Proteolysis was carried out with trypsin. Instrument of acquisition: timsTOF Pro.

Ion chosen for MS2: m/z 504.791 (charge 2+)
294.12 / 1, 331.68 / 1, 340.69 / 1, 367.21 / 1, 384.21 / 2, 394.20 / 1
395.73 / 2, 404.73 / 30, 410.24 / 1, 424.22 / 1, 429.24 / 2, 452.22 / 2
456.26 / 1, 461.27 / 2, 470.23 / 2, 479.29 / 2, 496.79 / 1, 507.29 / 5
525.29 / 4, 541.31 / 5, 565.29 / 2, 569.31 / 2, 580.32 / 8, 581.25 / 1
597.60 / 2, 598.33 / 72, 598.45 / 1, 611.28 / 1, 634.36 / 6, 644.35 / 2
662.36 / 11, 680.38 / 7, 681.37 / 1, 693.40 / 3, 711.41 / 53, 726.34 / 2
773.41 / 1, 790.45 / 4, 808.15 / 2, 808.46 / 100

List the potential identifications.
- SIPLGGSLHK	99%

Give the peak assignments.
404.73 y8^2; 507.29 b6-18; 541.31 y5; 580.32 y6-18; 598.33 y6; 693.40 y7-18; 711.41 y7; 790.45 y8-18; 808.46 y8